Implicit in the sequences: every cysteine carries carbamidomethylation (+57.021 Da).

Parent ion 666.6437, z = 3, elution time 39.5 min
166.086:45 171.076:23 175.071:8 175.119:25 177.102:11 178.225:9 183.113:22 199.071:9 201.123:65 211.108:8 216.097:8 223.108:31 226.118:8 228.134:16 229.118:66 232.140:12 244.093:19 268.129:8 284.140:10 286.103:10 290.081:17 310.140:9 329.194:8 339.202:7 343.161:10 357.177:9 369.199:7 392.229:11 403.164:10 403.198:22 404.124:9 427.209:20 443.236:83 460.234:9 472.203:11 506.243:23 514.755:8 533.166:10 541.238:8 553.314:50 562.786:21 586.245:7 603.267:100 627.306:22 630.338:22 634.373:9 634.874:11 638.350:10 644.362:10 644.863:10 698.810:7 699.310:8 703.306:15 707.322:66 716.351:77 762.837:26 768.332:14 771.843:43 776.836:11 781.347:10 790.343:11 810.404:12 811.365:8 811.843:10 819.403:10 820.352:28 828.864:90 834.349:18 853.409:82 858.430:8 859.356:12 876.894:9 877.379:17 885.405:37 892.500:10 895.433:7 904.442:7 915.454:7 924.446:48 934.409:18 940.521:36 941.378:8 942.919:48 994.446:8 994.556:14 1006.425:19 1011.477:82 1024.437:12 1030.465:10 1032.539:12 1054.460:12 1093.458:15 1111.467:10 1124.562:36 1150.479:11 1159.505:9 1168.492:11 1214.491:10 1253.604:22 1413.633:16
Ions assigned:
175.119,y1
232.140,y2
443.236,y4
603.267,y5
716.351,y6
853.409,y7
427.209,y7^2+
924.446,y8
1011.477,y9
506.243,y9^2+
1124.562,y10
562.786,y10^2+
1253.604,y11
627.306,y11^2+
1413.633,y12
707.322,y12^2+
771.843,y13^2+
828.864,y14^2+
885.405,y15^2+
942.919,y16^2+
229.118,b2
586.245,y5-17
994.446,y9-17
698.810,y12-17^2+
762.837,y13-18^2+
820.352,y14-17^2+
876.894,y15-17^2+
934.409,y16-17^2+
211.108,b2-18
201.123,a2
216.097,internal-NE-28
228.134,internal-IN
244.093,internal-NE
290.081,internal-EC
343.161,internal-DIN
357.177,internal-INE
403.164,internal-CEL
404.124,internal-NEC
472.203,internal-DINE
533.166,internal-NECE
699.310,y12-17^2+ iso1
Putative peptide: IDINECELSAHLCPNGR
Match confidence: confident
Calculated monoisotopic mass: 1996.9095 Da | Mass error: -0.1 ppm | Intensity explained: 63% | Backbone bonds with an ion: 15 of 16 | Source protein: Fibrillin-1 (FBN1, P35555) | Location: 1154-1170 | Specificity: one end was not made by the enzyme | Order not shown by the fragments: P14-N15

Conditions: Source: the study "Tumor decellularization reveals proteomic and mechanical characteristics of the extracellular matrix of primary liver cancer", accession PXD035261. Derived from Homo sapiens. The digest was prepared with trypsin. Data were collected with HCD fragmentation on Orbitrap Fusion Lumos.